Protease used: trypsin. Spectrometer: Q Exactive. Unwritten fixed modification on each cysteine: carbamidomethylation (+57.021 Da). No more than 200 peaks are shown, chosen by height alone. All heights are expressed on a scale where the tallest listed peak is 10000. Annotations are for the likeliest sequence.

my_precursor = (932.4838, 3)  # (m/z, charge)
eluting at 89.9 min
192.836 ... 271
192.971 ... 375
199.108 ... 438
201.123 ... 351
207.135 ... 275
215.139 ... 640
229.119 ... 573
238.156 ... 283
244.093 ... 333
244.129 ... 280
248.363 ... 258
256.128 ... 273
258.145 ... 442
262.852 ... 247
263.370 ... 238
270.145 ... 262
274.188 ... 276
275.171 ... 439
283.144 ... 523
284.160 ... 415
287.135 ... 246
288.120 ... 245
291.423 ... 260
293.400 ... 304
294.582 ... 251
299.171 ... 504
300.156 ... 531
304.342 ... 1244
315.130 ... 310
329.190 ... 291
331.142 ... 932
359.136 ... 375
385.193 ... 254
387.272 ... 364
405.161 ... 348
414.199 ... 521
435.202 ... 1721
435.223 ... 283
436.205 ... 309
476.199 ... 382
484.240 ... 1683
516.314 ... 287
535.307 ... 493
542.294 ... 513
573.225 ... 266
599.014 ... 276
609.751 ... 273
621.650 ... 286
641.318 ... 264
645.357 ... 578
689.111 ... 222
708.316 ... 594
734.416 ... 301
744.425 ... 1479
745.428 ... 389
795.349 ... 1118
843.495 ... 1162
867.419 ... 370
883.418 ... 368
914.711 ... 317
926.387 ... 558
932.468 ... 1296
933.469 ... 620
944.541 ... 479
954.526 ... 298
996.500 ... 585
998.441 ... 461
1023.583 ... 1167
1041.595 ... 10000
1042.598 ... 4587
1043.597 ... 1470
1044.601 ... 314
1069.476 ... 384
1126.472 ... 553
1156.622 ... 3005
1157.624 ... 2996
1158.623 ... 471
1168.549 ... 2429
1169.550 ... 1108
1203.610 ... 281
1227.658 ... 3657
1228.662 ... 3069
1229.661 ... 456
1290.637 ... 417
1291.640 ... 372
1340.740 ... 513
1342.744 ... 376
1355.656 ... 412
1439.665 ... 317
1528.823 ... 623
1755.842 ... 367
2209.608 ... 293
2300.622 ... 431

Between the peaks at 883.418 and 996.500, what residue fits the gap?
A difference of 113.082 is observed; it matches leucine or isoleucine (L/I), residue mass 113.084.

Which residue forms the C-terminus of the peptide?
Arginine, symbol R.

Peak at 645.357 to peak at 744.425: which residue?
Gap 99.068: valine (V), residue mass 99.068.

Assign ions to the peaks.
ion	m/z
y2 +VR	274.188
y3 +I	387.272
y4 +E	516.314
y5 +E	645.357
y6 +V	744.425
y7 +V	843.495
y8 +T	944.541
y9 +P	1041.595
y10 +D	1156.622
y11 +A	1227.658
y12 +L	1340.740
y14 +ST	1528.823
b3 +VAQ	299.171
b4 +D	414.199
b5 +K	542.294
b8 +PDE	883.418
b9 +L	996.500
b11 +GD	1168.549
y9-H2O	1023.583
PT internal	199.108
TV internal	201.123
TL internal	215.139
VE internal	229.119
QD internal	244.093
DK internal	244.129
ELG internal	300.156
AQD internal	315.130
y6 isotope	745.428
y9 isotope	1042.598
y9 2nd isotope	1043.597
y9 3rd isotope	1044.601
y10 isotope	1157.624
y10 2nd isotope	1158.623
b11 isotope	1169.550
y11 isotope	1228.662
y11 2nd isotope	1229.661

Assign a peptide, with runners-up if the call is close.
VAQDKPDELGDVSTLADPTVVEEIVR
Est. probability: 0.99

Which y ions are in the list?
y2, y3, y4, y5, y6, y7, y8, y9, y10, y11, y12 and y14.

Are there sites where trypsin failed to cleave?
It has none.